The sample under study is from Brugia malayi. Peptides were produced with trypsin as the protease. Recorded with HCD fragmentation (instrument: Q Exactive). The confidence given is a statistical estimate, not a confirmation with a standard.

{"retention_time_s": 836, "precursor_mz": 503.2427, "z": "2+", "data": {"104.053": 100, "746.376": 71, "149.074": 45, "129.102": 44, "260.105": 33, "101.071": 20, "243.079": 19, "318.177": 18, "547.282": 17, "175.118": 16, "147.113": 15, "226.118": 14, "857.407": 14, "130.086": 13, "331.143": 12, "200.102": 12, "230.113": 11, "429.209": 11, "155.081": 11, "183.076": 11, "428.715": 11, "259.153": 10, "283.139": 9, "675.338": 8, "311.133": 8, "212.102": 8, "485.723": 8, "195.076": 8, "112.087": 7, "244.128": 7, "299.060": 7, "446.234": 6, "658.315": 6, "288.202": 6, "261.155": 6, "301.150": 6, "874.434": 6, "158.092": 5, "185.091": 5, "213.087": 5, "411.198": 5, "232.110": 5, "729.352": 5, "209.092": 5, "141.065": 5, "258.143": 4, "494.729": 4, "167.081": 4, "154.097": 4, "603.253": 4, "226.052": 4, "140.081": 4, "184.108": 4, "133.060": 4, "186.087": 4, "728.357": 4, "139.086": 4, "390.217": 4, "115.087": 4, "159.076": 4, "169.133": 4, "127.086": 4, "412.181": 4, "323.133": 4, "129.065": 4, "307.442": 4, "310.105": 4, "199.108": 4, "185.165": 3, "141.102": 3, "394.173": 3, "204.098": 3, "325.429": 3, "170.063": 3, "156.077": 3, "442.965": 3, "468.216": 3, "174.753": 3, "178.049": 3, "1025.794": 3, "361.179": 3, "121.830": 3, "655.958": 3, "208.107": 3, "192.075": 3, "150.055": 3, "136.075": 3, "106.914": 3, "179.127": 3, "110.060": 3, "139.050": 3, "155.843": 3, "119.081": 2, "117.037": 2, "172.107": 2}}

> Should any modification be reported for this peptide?
Modifications to report: none.

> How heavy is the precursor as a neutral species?
Neutral mass = 2 × (m/z − 1.00728) = 1004.471 Da.

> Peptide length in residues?
9 residues.

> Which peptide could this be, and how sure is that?
MQAQTQGNK
Confidence: very strong

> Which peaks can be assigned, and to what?
104.05 imm M, 746.38 y7, 129.10 y1-H2O, 260.11 b2, 101.07 imm Q, 243.08 b2-NH3, 318.18 y3, 547.28 y5, 147.11 y1, 857.41 y8-NH3, 130.09 y1-NH3, 331.14 b3, 200.10 internal-QA, 230.11 internal-QT, 429.21 y4-NH3, 428.72 y8-H2O++, 675.34 y6, 212.10 internal-QT-H2O, 244.13 y2-NH3, 446.23 y4, 658.32 y6-NH3, 261.16 y2, 301.15 y3-NH3, 874.43 y8, 158.09 internal-QG-CO, 232.11 a2, 729.35 y7-NH3, 494.73 precursor-NH3++, 186.09 internal-QG, 172.11 internal-QA-CO

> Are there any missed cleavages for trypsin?
No missed sites.